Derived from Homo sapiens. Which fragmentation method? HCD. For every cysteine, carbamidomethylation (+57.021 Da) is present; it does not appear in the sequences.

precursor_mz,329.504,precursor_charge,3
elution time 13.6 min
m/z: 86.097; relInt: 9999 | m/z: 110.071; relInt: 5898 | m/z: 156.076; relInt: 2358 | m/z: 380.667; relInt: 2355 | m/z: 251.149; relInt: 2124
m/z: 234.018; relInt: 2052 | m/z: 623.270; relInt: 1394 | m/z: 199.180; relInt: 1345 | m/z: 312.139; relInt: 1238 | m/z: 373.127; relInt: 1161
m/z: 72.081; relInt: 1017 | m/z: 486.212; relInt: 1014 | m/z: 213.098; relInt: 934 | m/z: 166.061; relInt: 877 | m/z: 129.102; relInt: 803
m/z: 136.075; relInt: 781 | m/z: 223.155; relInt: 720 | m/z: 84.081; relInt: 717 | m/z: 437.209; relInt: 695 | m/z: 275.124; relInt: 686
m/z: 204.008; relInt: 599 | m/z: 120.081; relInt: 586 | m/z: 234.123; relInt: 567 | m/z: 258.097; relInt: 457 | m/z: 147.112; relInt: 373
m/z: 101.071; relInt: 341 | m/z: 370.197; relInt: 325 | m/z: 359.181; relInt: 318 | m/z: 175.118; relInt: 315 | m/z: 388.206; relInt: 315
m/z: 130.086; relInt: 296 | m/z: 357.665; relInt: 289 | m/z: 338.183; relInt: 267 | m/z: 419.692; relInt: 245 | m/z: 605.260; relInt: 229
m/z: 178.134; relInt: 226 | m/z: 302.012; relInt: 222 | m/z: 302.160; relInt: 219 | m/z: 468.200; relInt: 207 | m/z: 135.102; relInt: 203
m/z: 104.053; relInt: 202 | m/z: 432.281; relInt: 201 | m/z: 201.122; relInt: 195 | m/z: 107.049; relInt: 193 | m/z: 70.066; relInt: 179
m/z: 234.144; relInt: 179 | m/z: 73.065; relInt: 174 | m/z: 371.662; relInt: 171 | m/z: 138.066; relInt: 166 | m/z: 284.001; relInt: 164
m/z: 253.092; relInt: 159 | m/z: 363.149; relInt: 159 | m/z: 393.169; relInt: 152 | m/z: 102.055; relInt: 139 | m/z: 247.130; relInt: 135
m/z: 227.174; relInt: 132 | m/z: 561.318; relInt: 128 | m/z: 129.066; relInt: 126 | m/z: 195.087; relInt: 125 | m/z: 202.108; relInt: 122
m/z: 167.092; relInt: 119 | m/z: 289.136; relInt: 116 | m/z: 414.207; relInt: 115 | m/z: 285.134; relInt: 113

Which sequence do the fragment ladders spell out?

From precursor m/z 329.504 and charge 3+, the neutral mass comes to 985.490 Da.

Take water plus a proton (19.018) as the start and read the y series from the C-terminus:
y1 156.076: +137.058 = H
y2 213.098: +57.022 = G
y3 373.127: +160.029 = C(+57.02)
y4 486.212: +113.085 = L/I
y5 623.270: +137.058 = H
MH+ minus the last y ion: 363.23 = an open gap

Putting the steps together: [363.23]HLCGH. This is not a full sequence. Each L may be isoleucine.

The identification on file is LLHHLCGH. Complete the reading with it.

363.23 Da is LLH, whose residues add up to 363.227.
Its calculated mass is 985.492 Da, and the precursor gives 985.490.

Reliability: 99%
Annotation:
86.097 → Imm-L/I
110.071 → Imm-H
138.066 → y1-H2O
156.076 → y1
195.087 → y2-H2O
199.180 → a2
213.098 → y2
227.174 → b2
247.130 → HH-CO internal
251.149 → b4^2
275.124 → HH internal
312.139 → y5^2
373.127 → y3
380.667 → y6^2
388.206 → LHH internal
437.209 → y7^2
468.200 → y4-H2O
486.212 → y4
623.270 → y5